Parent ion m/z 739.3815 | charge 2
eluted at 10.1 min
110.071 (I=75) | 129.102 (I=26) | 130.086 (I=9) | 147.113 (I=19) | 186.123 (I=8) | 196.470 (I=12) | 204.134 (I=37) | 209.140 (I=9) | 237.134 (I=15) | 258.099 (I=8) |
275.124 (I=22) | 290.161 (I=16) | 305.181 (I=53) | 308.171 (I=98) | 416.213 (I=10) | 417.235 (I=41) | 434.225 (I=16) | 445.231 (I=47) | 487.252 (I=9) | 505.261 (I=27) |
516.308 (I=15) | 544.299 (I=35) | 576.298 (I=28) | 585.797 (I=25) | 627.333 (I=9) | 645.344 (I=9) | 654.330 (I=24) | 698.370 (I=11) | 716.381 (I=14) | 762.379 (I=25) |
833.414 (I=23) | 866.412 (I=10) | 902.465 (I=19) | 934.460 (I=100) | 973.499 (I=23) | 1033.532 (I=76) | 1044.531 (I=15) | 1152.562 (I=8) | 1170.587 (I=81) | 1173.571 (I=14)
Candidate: VAHHVTAWAAETGK (confidence 0.99)
Mods: none
Formula: C66H100N20O19
Calculated mass: 1476.7474 Da
Precursor mass error: +0.7 ppm
Explained intensity: 96%
Backbone bonds with an ion: 12 of 13
From protein: PH domain-containing protein (SMACR_00211, A0A8S9A1B3)
Protein's organism: Sordaria macrospora
Labelled peaks: immonium H at 110.071; y_1-18 at 129.102; y_1-17 at 130.086; y_1 at 147.113; y_2-18 at 186.123; y_2 at 204.134; HV-28 internal at 209.140; HV internal at 237.134; HH internal at 275.124; b_3-18 at 290.161; y_3 at 305.181; b_3 at 308.171; y_4-18 at 416.213; a_4 at 417.235; y_4 at 434.225; b_4 at 445.231; b_9^2 at 487.252; y_5 at 505.261; b_5 at 544.299; y_6 at 576.298; y_11^2 at 585.797; b_6-18 at 627.333; b_6 at 645.344; y_12^2 at 654.330; b_7-18 at 698.370; b_7 at 716.381; y_7 at 762.379; y_8 at 833.414; b_8 at 902.465; y_9 at 934.460; b_9 at 973.499; y_10 at 1033.532; b_10 at 1044.531; y_11-18 at 1152.562; y_11 at 1170.587; b_11 at 1173.571

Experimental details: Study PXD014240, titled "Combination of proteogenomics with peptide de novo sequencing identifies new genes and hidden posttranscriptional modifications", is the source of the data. The biological source of the sample is Sordaria macrospora. The protein sample was treated with trypsin for digestion.